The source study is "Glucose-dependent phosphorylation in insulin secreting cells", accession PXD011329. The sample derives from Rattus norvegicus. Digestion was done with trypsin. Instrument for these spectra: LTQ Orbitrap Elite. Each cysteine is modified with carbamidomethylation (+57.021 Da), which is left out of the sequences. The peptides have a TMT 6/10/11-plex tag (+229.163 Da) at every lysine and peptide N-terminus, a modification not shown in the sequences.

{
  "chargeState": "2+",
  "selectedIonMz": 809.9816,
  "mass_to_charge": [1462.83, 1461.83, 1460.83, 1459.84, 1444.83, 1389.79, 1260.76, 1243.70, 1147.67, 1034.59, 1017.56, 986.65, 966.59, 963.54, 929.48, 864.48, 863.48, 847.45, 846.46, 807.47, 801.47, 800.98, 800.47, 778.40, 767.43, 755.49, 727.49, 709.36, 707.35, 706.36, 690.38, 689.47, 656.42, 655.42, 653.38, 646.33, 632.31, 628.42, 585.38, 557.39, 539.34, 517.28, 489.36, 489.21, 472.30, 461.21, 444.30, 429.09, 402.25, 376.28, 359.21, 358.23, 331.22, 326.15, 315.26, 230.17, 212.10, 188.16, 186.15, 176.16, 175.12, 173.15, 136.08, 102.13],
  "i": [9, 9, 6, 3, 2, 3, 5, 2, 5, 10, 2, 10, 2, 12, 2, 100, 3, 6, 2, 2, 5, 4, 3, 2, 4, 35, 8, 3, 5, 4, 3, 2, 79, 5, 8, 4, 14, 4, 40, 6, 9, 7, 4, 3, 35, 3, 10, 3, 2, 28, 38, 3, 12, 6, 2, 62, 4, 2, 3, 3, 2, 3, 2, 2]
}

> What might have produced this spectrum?
ELLAVPNNYK (very high)

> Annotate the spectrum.
136.08 is imm. Y, 212.10 is internal PN, 230.17 is cleaved tag, 326.15 is internal PNN, 331.22 is a1, 359.21 is b1, 376.28 is y1, 444.30 is a2, 472.30 is b2, 489.21 is internal PNNY, 539.34 is y2, 557.39 is a3, 585.38 is b3, 628.42 is a4, 653.38 is y3, 656.42 is b4, 727.49 is a5, 755.49 is b5, 767.43 is y4, 800.98 is prec-H2O^2, 801.47 is prec-NH3^2, 847.45 is y5-NH3, 864.48 is y5, 963.54 is y6, 966.59 is b7, 1017.56 is y7-NH3, 1034.59 is y7, 1147.67 is y8, 1260.76 is y9

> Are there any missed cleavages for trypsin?
Count: 0.

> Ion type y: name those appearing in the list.
y1, y2, y3, y4, y5, y6, y7, y8 and y9.

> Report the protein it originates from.
Phosphoserine aminotransferase (Psat1, A0A0G2KAC0), residues 62 to 71 (other genes whose proteins hold it: 1).